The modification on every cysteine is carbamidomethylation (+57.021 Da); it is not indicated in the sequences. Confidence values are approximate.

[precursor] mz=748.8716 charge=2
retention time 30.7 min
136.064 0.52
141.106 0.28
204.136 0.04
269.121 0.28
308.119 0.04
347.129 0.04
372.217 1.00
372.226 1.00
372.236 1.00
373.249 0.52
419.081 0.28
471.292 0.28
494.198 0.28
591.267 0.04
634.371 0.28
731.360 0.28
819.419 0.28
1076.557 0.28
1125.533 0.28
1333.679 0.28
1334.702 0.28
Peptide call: YGSEGGAQLYVPAGK - 99%
Elemental formula: C67H101N17O22
Theoretical neutral mass: 1495.7307 Da
Error: -1.4 ppm
Matched intensity: 37%
Neutral mass: 1495.729 Da
Peak annotations:
| m/z | ion |
|---|---|
| 204.136 | y2 |
| 308.119 | b3 |
| 372.226 | y4 |
| 471.292 | y5 |
| 494.198 | b5 |
| 634.371 | y6 |
| 1125.533 | b11 |
| 1333.679 | y14 |
| 1334.702 | y14 M+1 |

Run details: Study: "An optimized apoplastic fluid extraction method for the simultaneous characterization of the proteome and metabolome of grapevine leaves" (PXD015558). Sample origin: Vitis vinifera. Apoplastic fluid from vacuum-infiltrated leaves; proteins precipitated with ammonium acetate in methanol, separated by 1D gel into two fractions, in-gel trypsin digestion; nanoLC425 Eksigent coupled to a TripleTOF 6600, search against NCBI Vitis vinifera. Recorded for this sample: material: leaf apoplastic fluid; extract: apoplastic proteins, methanol/ammonium acetate precipitated, in-gel trypsin digest. The sample was digested using trypsin. Measured on TripleTOF 6600.